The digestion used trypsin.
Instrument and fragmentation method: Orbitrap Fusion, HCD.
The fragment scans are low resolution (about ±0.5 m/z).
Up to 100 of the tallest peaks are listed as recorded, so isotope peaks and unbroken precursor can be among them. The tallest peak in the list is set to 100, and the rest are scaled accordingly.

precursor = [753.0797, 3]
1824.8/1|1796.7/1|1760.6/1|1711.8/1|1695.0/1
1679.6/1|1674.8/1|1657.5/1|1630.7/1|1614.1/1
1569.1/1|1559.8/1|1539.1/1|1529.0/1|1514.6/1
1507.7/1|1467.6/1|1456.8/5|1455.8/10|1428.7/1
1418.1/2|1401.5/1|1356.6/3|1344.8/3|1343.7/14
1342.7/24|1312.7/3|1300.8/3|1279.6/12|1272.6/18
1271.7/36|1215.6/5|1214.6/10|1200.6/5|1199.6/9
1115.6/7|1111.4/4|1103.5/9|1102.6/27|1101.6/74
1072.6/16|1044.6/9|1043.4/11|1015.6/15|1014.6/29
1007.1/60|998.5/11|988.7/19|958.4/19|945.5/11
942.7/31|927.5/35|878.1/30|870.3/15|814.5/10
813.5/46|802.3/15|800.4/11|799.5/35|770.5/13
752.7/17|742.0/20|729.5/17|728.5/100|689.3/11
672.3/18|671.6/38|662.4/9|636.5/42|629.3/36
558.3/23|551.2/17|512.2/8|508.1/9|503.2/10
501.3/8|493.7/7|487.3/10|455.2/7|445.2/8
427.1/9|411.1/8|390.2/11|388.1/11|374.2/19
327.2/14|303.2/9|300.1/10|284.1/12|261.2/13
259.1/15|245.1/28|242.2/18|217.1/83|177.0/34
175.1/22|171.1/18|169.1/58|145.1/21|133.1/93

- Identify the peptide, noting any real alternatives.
  [Acetyl]-M[Oxidation]LATLWLVGLSLPMLWAQR
How sure: high, 95%

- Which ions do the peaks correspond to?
  1101.6 y(9), 636.5 y(11)^2, 1271.7 y(11), 942.7 y(16)^2 or b(16)^2, 1014.6 y(8), 1102.6 y(9) isotope, 175.1 y(1), 374.2 y(3) or b(3), 1272.6 y(11) isotope, 551.2 y(9)^2, 1015.6 y(8) isotope, 1043.4 b(9), 1214.6 y(10), 303.2 y(2) or b(2), 508.1 y(8)^2, 493.7 b(8)^2, 1215.6 y(10) isotope, 1356.6 b(12)

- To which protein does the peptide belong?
  Protein FAM187B (Fam187b, Q0VAY3), residues 1 to 19.